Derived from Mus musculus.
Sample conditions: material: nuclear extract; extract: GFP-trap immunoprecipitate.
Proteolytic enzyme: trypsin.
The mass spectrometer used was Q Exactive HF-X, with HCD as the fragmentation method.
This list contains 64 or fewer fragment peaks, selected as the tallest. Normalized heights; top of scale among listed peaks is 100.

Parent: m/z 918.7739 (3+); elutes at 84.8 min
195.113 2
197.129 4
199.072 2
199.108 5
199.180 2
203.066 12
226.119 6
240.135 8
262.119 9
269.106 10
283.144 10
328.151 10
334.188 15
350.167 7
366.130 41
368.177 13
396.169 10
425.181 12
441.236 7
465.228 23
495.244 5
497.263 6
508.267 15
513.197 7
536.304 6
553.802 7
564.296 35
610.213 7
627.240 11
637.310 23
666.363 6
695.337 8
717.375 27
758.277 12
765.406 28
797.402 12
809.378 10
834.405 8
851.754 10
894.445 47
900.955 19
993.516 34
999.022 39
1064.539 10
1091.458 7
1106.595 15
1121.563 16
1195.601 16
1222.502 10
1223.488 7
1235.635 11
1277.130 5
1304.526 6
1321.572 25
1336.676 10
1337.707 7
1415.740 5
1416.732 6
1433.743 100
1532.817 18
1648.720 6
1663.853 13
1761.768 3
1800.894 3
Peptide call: SDYFNMPVHMVPTELVEKEFWR (0.99)
Modified residues: none
Chemical formula: C127H184N30O35S2
Calculated monoisotopic mass: 2753.2982 Da
Bonds covered: 17 of 21
Residues whose order the peaks leave open: S1-D2, P7-V8, F20-R22
Peaks accounted for: [(508.267, "y3"), (637.310, "y4"), (765.406, "y5"), (894.445, "y6"), (993.516, "y7"), (497.263, "y7++"), (1106.595, "y8"), (553.802, "y8++"), (1235.635, "y9"), (1336.676, "y10"), (1433.743, "y11"), (717.375, "y11++"), (1532.817, "y12"), (1663.853, "y13"), (1800.894, "y14"), (900.955, "y14++"), (999.022, "y16++"), (1064.539, "y17++"), (1121.563, "y18++"), (203.066, "b2"), (366.130, "b3"), (513.197, "b4"), (627.240, "b5"), (758.277, "b6"), (1091.458, "b9"), (1222.502, "b10"), (1321.572, "b11"), (1648.720, "b14"), (1415.740, "y11-H2O"), (1416.732, "y11-NH3"), (610.213, "b5-NH3"), (1304.526, "b11-NH3"), (197.129, "internal PV"), (199.108, "internal PT"), (262.119, "internal FN"), (269.106, "internal HM"), (328.151, "internal PTE"), (334.188, "internal PVH"), (368.177, "internal VHM"), (425.181, "internal YFN"), (441.236, "internal PTEL"), (465.228, "internal MPVH"), (564.296, "internal PVHMV")]